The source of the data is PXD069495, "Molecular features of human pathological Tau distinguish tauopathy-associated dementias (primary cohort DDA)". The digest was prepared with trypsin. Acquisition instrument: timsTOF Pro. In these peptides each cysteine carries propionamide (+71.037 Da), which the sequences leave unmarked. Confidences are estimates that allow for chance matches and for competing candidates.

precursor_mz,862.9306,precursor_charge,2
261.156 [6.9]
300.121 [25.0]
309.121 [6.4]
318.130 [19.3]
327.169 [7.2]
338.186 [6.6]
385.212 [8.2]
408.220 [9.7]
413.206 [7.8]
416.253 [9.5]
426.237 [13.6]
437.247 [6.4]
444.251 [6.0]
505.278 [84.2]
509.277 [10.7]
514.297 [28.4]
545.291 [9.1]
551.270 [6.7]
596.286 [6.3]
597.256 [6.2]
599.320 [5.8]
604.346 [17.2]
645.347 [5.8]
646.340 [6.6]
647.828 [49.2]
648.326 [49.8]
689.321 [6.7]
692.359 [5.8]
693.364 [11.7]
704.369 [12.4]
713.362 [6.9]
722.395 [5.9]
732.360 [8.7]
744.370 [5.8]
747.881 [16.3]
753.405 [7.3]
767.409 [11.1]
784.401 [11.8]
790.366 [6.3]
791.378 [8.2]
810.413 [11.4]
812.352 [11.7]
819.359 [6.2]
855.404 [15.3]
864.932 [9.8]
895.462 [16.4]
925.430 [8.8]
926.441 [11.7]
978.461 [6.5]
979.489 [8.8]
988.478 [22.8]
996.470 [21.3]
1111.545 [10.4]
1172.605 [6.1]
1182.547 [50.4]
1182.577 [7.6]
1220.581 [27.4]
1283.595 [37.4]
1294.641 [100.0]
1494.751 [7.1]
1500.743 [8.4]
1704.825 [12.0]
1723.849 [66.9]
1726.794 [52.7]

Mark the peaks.
y3 = 261.156, b3-H2O = 300.121, b3 = 318.130, y4 = 408.220, b4-H2O = 413.206, y5 = 505.278, y6 = 604.346, y12^2 = 647.828, y12^2 iso1 = 648.326, y13^2 = 704.369, y14^2 = 747.881, y7 = 767.409, y8 = 895.462, b11 = 1220.581, y12 = 1294.641, y14 = 1494.751

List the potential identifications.
TESLPSSQQYVPFGGK - 99%